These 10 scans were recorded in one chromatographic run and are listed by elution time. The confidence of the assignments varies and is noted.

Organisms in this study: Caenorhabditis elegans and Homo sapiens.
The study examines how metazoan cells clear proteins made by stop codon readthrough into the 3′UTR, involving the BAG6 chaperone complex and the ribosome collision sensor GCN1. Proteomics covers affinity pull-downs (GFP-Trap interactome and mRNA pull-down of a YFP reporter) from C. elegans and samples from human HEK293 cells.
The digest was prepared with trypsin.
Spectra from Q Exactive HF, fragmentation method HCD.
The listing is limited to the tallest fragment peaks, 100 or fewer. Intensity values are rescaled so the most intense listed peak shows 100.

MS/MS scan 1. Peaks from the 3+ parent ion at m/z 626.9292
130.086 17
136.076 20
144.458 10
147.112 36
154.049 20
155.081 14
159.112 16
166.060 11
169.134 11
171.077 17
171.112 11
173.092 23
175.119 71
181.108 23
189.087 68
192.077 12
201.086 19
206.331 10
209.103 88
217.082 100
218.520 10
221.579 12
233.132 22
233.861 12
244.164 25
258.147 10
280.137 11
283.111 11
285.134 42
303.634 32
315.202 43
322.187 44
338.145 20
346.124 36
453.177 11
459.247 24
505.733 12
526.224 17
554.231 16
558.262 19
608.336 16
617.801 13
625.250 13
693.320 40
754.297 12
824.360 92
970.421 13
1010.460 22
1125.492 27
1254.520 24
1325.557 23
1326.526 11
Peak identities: y1 +R at 175.12 | y2 +F at 322.19 | y3 +H at 459.25 | y5 +D[-18.0106]H at 693.32 | y6 +M at 824.36 | y8 +SV at 1010.46 | y8^2 at 505.73 | y9 +D at 1125.49 | y10 +E at 1254.52 | y11 +A at 1325.56 | b2 +SE at 217.08 | b3 +E at 346.12 | b6 +AHA at 625.25 | b7 +E at 754.30 | a2 at 189.09 | int. EA-CO at 173.09 | int. AH-CO at 181.11 | int. EA at 201.09 | int. AH at 209.10 | int. HF at 285.13 | int. EAH at 338.15
Candidates, best first:
1) SEEAHAEDSVMD[-18.0106]HHFR, probable, 90%
Calculated monoisotopic mass: 1877.7751 Da | Intensity explained: 62% | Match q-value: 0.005 | Precursor neutral mass: 1877.766 Da

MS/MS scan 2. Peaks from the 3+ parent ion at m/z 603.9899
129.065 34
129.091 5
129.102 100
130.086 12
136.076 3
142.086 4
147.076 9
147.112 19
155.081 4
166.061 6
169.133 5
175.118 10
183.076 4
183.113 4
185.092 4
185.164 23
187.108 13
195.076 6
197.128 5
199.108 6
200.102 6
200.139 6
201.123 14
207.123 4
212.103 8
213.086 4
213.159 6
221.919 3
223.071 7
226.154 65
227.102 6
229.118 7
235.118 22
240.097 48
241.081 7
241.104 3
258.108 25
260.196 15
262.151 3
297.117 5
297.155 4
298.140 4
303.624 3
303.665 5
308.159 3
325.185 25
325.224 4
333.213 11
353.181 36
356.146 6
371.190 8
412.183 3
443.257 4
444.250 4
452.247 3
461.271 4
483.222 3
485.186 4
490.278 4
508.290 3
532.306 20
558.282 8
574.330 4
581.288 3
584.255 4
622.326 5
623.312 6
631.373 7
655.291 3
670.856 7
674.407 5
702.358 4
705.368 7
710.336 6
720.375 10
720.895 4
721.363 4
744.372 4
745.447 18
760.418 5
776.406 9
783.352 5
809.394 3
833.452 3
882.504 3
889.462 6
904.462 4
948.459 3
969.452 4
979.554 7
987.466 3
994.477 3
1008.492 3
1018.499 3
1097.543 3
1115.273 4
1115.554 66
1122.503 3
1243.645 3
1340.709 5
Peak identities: y1 +K at 147.11 | y2 +K[+58.0055] at 333.21 | y3 +Q at 461.27 | y4 +A at 532.31 | y5 +V at 631.37 | y6 +E at 760.42 | y7 +E at 889.46 | y8 +E at 1018.50 | y9 +P at 1115.55 | y9^2 at 558.28 | y10 +K at 1243.65 | y10^2 at 622.33 | y11 +P at 1340.71 | y11^2 at 670.86 | b2 +EQ at 258.11 | b3 +I at 371.19 | y1-H2O at 129.10 | y1-NH3 at 130.09 | y3-H2O at 443.26 | y3-NH3 at 444.25 | y9-H2O at 1097.54 | b2-H2O at 240.10 | b2-NH3 at 241.08 | b3-H2O at 353.18 | b4-H2O at 452.25 | b10-H2O^2 at 581.29 | int. VPK at 325.22 | int. PEE at 356.15 | int. PEEE at 485.19 | int. PEEEV at 584.26 | int. PEEEVA at 655.29 | int. PKPEEE at 710.34
Candidates, best first:
1) EQIVPKPEEEVAQK[+58.0055]K, likely, 75%
Precursor neutral mass: 1808.948 Da

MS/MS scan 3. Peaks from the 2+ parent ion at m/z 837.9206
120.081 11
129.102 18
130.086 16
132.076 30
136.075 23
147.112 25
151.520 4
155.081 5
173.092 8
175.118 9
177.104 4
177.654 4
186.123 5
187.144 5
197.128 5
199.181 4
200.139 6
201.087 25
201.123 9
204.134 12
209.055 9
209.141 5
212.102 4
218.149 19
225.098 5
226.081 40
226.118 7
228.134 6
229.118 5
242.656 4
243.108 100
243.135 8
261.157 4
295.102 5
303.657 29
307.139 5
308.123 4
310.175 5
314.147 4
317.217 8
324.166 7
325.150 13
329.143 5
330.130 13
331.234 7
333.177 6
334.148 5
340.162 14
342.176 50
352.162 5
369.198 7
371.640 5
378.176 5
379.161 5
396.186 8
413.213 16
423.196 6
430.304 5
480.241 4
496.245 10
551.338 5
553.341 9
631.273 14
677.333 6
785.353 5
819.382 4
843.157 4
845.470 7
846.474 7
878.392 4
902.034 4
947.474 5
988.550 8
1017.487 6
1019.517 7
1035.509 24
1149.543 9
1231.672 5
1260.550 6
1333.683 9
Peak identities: y1 +K at 147.11 | y2 +A at 218.15 | y3 +D at 333.18 | y4 +F at 480.24 | y9 at 1035.51 | y10 +N at 1149.54 | y12 +AL at 1333.68 | b2 +NQ at 243.11 | b3 +V at 342.18 | b4 +A at 413.21 | y1-H2O at 129.10 | y1-NH3 at 130.09 | y2-H2O at 200.14 | y2-NH3 at 201.12 | y9-H2O at 1017.49 | b2-H2O at 225.10 | b2-NH3 at 226.08 | b3-H2O at 324.17 | b3-NH3 at 325.15 | b4-NH3 at 396.19 | int. QV at 228.13 | imm(F) at 120.08
Candidates, best first:
1) NQVALNP[+15.9949]QNTVFDAK, likely, 70%
Precursor neutral mass: 1673.827 Da

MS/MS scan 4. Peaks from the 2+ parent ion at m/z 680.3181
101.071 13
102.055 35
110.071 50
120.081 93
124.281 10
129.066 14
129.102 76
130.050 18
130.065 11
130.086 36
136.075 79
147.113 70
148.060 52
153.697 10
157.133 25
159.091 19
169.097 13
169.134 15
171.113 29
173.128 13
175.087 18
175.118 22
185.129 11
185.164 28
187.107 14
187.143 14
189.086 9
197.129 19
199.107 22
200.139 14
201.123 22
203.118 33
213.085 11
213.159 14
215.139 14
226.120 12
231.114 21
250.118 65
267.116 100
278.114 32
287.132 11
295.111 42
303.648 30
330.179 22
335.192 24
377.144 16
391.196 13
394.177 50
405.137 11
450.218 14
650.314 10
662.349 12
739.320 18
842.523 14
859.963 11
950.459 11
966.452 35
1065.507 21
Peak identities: y1 +K at 147.11 | y3 +TS at 335.19 | y4 +D at 450.22 | y6 +SW[+15.9949] at 739.32 | y9 +GGL at 966.45 | y10 +V at 1065.51 | b2 +M[+15.9949]F at 295.11 | b3 +V at 394.18 | y1-H2O at 129.10 | y1-NH3 at 130.09 | b2-CH4SO at 231.11 | b3-CH4SO at 330.18 | a2 at 267.12 | int. SW[+15.9949]D at 405.14 | imm(F) at 120.08 | imm(W) at 159.09
Candidates, best first:
1) M[+15.9949]FVGGLSW[+15.9949]DTSK, possible, 55%
Precursor neutral mass: 1358.622 Da

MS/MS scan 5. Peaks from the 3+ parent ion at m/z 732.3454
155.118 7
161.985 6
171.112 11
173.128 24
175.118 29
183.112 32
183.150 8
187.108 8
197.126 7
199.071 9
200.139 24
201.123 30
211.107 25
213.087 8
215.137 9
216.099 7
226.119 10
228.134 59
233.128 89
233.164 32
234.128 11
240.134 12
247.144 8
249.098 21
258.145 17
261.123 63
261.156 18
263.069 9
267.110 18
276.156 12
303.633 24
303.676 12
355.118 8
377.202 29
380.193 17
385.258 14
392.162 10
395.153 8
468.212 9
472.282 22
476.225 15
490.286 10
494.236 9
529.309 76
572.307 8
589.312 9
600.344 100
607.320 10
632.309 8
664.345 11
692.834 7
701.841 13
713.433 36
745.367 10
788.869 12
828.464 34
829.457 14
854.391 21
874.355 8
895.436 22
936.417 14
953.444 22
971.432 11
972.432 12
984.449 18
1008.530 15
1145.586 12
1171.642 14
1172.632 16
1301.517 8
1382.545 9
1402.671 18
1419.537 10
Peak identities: y2 +EK at 276.16 | y3 +T at 377.20 | y4 +L at 490.29 | y7 +EM[+31.9898]I at 895.44 | y8 +I at 1008.53 | y9 +H at 1145.59 | y11 +PC[+57.0215] at 1402.67 | y11^2 at 701.84 | y13^2 +SS at 788.87 | y14^2 +M at 854.39 | y16^2 +PY at 984.45 | b2 +IN at 228.13 | y2-H2O at 258.15 | y4-H2O at 472.28 | y11-H2O^2 at 692.83 | b2-NH3 at 211.11 | a2 at 200.14 | int. HIE at 380.19 | int. PYM at 392.16 | int. PC[+57.0215]H at 395.15
Candidates, best first:
1) INPYMSSPC[+57.0215]HIEM[+31.9898]ILTEK, probable, 85%
Calculated monoisotopic mass: 2194.0108 Da | Intensity explained: 27% | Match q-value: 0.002 | Precursor neutral mass: 2194.014 Da

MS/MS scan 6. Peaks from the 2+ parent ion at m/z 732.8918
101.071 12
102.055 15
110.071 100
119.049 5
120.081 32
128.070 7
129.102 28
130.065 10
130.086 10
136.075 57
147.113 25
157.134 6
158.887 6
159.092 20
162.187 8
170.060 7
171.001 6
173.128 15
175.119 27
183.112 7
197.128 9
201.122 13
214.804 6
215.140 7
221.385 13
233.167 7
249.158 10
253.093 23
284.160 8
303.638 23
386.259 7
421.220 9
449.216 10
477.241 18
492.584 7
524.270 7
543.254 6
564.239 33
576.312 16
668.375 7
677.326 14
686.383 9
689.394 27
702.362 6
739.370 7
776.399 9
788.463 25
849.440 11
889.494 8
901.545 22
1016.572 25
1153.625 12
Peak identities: y1 +R at 175.12 | y5 at 477.24 | y6 +V at 576.31 | y7 +L at 689.39 | y8 +V at 788.46 | y9 +I at 901.55 | y10 +D at 1016.57 | y11 +H at 1153.63 | b4 at 449.22 | b5 +D at 564.24 | b6 +I at 677.33 | b7 +V at 776.40 | a3 at 284.16 | a4 at 421.22 | int. HD at 253.09 | imm(H) at 110.07
Candidates, best first:
1) SQ[-17.0265]IHDIVLVGGSTR, likely, 70%
Precursor neutral mass: 1463.769 Da

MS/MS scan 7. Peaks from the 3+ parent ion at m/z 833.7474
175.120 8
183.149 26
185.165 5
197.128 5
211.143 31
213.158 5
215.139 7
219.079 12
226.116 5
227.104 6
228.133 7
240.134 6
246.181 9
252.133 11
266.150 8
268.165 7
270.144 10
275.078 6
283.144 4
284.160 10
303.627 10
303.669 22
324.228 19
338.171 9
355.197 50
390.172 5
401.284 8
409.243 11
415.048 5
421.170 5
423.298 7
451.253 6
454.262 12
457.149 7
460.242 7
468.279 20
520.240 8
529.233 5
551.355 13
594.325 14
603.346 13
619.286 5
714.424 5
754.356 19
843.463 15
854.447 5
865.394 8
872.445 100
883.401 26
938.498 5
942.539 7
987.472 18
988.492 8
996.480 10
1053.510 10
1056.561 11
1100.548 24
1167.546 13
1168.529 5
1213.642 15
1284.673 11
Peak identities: y2 +VK at 246.18 | y3 +Y at 409.24 | y6 +GGA at 594.33 | y7 +C[+57.0215] at 754.36 | y8 +E at 883.40 | y9 +I at 996.48 | y10 +G at 1053.51 | y11 +N at 1167.55 | b2 +PL at 211.14 | b3 +I at 324.23 | b4 +V at 423.30 | b5 +Q at 551.36 | b6 +Y at 714.42 | b7 +E at 843.46 | b8 +V at 942.54 | b9 +N at 1056.56 | y8-H2O at 865.39 | a2 at 183.15 | int. QYE at 421.17 | int. VQYE at 520.24
Candidates, best first:
1) PLIVQYEVNFQNGIEC[+57.0215]GGAYVK at M+1, probable, 90%
Calculated monoisotopic mass: 2497.2311 Da | Intensity explained: 35% | Precursor neutral mass: 2498.220 Da (M+1 peak)

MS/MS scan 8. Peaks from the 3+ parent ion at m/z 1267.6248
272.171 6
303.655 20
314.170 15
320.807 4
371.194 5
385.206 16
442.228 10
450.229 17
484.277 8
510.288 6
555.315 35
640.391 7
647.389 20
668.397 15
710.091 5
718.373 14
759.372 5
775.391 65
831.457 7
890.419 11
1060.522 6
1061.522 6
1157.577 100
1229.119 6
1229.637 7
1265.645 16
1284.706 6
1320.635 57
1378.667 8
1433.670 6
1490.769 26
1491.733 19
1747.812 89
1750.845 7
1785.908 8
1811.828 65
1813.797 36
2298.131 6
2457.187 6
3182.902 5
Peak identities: y25^2 at 1320.64 | b3 +AEI at 314.17 | b4 +G at 371.19 | b5 +I at 484.28 | b6 +A at 555.32 | b14 at 1229.64
Candidates, best first:
1) AEIGIAMGSGTAVAKTASEM[+15.9949]VLADDNFSTIVAAVEEGR at M+3, unlikely, 35%
2) AEIGIAM[+15.9949]GSGTAVAKTASEMVLADDNFSTIVAAVEEGR at M+3, unlikely, 15%
Precursor neutral mass: 3799.853 Da (M+3 peak)

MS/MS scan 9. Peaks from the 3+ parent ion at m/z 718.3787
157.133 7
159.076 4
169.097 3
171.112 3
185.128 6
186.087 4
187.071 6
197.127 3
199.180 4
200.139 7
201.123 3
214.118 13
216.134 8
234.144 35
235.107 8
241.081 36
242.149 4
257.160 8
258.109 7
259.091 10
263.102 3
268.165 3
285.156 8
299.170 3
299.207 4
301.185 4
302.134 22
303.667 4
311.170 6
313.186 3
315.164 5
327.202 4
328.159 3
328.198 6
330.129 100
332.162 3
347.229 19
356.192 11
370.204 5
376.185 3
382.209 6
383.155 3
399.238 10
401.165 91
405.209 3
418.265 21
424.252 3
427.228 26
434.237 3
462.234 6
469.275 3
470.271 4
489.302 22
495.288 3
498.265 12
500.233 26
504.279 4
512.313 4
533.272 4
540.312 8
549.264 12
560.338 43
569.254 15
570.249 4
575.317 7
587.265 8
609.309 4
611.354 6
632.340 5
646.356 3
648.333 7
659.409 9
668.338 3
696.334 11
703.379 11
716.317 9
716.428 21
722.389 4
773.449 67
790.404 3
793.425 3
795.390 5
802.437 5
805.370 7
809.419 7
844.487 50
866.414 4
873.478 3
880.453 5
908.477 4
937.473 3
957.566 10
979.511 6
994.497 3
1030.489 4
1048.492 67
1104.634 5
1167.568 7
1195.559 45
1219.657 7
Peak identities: none
Candidates, best first: no reliable match
Precursor neutral mass: 2152.114 Da

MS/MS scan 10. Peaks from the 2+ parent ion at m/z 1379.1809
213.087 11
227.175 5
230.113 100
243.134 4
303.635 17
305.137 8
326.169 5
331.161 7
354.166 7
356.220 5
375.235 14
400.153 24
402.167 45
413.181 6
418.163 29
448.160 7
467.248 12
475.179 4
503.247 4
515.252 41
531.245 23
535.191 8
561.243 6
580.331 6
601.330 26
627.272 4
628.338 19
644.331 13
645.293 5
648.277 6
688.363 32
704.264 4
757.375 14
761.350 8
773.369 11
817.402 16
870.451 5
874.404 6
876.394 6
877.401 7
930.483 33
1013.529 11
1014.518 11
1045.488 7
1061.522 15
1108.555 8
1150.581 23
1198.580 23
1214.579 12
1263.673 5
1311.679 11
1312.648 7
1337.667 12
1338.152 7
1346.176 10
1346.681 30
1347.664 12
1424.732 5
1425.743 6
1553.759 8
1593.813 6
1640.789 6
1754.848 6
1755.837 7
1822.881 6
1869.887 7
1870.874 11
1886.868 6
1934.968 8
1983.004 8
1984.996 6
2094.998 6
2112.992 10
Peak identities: y3 +SLR at 375.24 | y5 +PE at 601.33 | y6 +S at 688.36 | y7 +E at 817.40 | y8 +L at 930.48 | y9 +M at 1061.52 | y10 +H at 1198.58 | y11 +L at 1311.68 | y12 +L at 1424.73 | y14 +SE at 1640.79 | y15 +N[+0.9840] at 1755.84 | y16 +D at 1870.87 | y18 +EI at 2112.99 | y18-H2O at 2095.00 | int. M[+15.9949]LLE at 503.25 | y12 M+1 at 1425.74
Candidates, best first:
1) ITGM[+15.9949]LLEIDN[+0.9840]SELLHMLESPESLR, likely, 65%
Precursor neutral mass: 2756.347 Da